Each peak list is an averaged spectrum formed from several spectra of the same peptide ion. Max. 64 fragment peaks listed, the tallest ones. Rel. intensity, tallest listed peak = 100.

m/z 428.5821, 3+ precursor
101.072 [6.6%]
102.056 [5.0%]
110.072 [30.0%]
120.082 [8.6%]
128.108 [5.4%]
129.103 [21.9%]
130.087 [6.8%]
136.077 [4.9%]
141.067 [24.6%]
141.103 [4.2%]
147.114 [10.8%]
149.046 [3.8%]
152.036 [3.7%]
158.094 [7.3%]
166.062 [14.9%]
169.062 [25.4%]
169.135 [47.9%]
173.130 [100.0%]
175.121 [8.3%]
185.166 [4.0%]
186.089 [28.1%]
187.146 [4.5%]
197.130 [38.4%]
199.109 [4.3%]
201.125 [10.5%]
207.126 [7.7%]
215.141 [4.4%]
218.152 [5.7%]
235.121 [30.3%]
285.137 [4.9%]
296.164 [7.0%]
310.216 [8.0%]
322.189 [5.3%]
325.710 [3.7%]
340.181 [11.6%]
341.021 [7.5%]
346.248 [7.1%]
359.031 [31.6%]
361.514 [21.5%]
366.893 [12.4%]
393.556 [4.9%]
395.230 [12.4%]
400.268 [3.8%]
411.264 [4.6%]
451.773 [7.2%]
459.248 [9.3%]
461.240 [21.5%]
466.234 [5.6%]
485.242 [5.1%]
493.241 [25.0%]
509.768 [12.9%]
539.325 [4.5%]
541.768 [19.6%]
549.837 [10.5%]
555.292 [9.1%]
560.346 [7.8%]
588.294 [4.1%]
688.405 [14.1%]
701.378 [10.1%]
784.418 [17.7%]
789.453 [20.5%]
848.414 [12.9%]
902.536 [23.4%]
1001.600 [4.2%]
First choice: ANPVLTGAVDKAK
Conf.: confident, 99%
Also possible: none in contention
PTMs: none; Chemical formula: C56H98N16O18; Monoisotopic mass: 1282.7245 Da; Explained intensity: 29%; Bonds covered: 9 of 12; From protein: 2,3-bisphosphoglycerate-independent phosphoglycerate mutase (gpmI, P37689); Protein positions: 95-107; Taxon: Escherichia coli; Stretches of unproven order: A1-N2, G7-A8, V9-D10
Peak assignments: 186.089 b2, 169.062 b2-17, 902.536 y9, 129.103 y1-18, 789.453 y8, 688.405 y7, 366.893 y11(3+), 395.230 y8(2+), 147.114 y1, 201.125 y2-17, 549.837 y11(2+), 310.216 int PVL, 560.346 y5, 158.094 a2, 451.773 y9(2+), 346.248 y3, 130.087 y1-17, 218.152 y2, 411.264 int PVLT, 539.325 int PVLTGA, 1001.600 y10

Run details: The origin of the sample is Escherichia coli. Ions fragmented via HCD.